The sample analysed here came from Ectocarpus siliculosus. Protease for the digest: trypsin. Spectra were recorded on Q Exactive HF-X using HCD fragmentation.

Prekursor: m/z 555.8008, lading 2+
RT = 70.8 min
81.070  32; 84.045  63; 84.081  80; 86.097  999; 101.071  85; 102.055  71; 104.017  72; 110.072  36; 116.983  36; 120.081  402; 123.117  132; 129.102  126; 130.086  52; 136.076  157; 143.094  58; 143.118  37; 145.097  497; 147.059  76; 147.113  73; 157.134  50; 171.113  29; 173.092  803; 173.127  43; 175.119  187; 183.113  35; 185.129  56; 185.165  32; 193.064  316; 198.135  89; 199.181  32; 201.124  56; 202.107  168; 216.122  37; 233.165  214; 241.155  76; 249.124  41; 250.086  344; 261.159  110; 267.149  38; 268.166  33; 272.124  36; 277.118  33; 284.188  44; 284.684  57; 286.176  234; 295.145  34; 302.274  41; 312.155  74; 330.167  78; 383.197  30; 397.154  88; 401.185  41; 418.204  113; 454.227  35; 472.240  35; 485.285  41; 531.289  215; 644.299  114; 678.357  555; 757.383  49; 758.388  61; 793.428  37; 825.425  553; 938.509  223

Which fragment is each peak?
m/z 175.12: y(1)
m/z 418.20: y(3)
m/z 531.29: y(4)
m/z 678.36: y(5)
m/z 825.43: y(6)
m/z 938.51: y(7)
m/z 173.09: b(2)
m/z 286.18: b(3)
m/z 268.17: b(3)-18
m/z 145.10: a(2)
m/z 157.13: internal AL-28
m/z 185.13: internal AL
m/z 233.17: internal LF-28
m/z 261.16: internal LF
m/z 267.15: internal FF-28
m/z 295.15: internal FF
m/z 84.05: Imm-E-18
m/z 86.10: Imm-L/I
m/z 102.06: Imm-E
m/z 120.08: Imm-F

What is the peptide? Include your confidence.
TALFFLNER, probability 99%

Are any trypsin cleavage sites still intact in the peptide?
Zero.